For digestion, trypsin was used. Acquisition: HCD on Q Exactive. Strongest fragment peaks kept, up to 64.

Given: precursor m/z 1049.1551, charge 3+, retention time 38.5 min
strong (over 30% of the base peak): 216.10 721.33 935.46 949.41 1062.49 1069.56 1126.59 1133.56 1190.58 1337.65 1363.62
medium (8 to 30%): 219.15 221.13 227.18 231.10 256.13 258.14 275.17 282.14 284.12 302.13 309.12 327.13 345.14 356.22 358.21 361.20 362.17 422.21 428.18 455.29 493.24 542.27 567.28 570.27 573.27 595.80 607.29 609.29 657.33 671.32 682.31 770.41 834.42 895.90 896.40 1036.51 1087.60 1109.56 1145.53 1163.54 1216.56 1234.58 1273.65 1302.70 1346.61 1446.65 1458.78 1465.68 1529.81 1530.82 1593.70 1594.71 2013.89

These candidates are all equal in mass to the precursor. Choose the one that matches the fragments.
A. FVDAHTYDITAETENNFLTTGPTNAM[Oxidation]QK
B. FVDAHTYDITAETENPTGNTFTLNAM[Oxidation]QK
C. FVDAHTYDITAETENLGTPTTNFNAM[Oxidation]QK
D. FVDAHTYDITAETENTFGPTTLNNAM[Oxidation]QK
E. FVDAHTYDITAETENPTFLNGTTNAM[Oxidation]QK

D
Ion types: b and y; matched: 14 for A, 14 for B, 14 for C, 23 for D and 14 for E.

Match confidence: firm
Peak identities: 1190.58 [y11]; 1133.56 [y10]; 1062.49 [b9]; 721.33 [y6]; 949.41 [b8]; 1069.56 [y10-64]; 1363.62 [b12]; 1126.59 [y11-64]; 216.10 [int. NT]; 1337.65 [y12]; 935.46 [y8]; 607.29 [y5]; 567.28 [y10^2]; 422.21 [y3]; 834.42 [y7]; 1163.54 [b10]; 493.24 [y4]; 1145.53 [b10-18]; 231.10 [int. ET]; 1234.58 [b11]; 671.32 [b6]; 1216.56 [b11-18]; 219.15 [a2]; 657.33 [y6-64]; 542.27 [a5]; 1594.71 [b14 iso1]; 896.40 [b16-17^2]; 1273.65 [y12-64]; 570.27 [b5]; 302.13 [int. TAE]; 275.17 [y2]; 1593.70 [b14]; 345.14 [int. TEN]; 327.13 [int. TEN-18]; 1036.51 [y9]; 895.90 [b16-18^2]; 682.31 [b12^2]; 258.14 [y2-17]; 595.80 [y11^2]; 284.12 [int. TAE-18]; 362.17 [b3]; 770.41 [y7-64]; 256.13 [int. GPT]; 573.27 [b10-18^2]; 358.21 [y3-64]; 1446.65 [b13-18]